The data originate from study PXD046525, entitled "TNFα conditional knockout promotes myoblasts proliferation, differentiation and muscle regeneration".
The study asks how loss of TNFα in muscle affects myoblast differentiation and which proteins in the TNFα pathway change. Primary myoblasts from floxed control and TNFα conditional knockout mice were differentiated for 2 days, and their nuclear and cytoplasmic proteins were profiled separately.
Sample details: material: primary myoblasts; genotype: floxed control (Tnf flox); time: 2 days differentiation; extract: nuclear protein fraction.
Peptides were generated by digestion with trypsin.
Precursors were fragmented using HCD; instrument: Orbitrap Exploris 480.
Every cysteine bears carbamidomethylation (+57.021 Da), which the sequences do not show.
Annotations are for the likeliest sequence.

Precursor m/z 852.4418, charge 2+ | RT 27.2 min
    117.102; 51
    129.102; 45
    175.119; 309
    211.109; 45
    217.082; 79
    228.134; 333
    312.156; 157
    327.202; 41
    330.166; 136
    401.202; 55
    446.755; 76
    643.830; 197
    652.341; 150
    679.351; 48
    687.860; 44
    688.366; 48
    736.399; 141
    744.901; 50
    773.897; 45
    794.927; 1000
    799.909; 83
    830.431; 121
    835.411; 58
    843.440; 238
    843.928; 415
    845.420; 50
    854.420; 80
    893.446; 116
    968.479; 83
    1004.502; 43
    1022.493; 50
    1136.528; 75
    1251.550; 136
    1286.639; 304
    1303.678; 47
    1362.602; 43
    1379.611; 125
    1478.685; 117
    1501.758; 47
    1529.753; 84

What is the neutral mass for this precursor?
The calculation (m/z − 1.00728) × 2 returns 1702.869 Da.

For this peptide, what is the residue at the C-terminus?
The residue is arginine (R).

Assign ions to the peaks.
y14++: 794.93
parent-NH3++: 843.93
y1: 175.12
y11-NH3: 1286.64
parent-H2O++: 843.44
y11-NH3++: 643.83
b3-H2O: 312.16
y11++: 652.34
y6: 736.40
b3: 330.17
b14: 1529.75
b9: 968.48
b2: 217.08
y7++: 446.76
b4: 401.20
y12++ isotope: 688.37
y12-NH3++: 679.35
y11: 1303.68
a14: 1501.76
y12++: 687.86

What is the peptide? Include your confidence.
DTLAPGQERPYSTIR (99%)

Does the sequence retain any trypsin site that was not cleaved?
No missed sites.

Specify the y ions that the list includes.
y1, y6, y7, y11, y12 and y14.